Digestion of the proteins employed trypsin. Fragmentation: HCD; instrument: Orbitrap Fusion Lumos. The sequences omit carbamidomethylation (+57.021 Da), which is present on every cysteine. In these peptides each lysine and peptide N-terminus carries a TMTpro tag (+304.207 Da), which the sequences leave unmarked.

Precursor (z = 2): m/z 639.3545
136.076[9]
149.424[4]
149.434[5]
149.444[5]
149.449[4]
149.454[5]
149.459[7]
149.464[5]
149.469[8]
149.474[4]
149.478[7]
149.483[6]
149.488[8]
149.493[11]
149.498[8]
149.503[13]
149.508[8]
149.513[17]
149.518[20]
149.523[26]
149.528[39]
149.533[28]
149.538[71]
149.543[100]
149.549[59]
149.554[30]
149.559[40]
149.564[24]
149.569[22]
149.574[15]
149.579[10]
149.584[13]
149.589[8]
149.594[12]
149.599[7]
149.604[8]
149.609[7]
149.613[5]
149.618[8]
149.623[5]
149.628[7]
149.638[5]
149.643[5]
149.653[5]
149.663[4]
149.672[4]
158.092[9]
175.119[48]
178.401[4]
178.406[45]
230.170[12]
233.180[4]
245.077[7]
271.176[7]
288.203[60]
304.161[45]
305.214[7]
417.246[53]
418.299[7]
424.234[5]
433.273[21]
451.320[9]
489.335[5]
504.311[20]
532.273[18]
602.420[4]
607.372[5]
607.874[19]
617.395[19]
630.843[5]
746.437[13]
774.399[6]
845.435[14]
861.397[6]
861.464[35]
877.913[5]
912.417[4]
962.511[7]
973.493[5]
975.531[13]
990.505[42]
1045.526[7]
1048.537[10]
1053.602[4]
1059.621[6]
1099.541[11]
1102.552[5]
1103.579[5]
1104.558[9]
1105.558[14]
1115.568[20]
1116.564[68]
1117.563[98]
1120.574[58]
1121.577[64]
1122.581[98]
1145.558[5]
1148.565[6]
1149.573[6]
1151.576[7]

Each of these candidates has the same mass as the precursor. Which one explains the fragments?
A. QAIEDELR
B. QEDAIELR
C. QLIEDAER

Select A (QAIEDELR).

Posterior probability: 0.99
Interpreted peaks: 175.119 y1 | 288.203 y2 | 417.246 y3 | 532.273 y4 | 774.399 y6 | 845.435 y7 | 433.273 b1 | 504.311 b2 | 617.395 b3 | 746.437 b4 | 861.464 b5 | 990.505 b6 | 158.092 y1-NH3 | 271.176 y2-NH3 | 962.511 a6 | 630.843 parent-NH3^2+ | 305.214 tag ion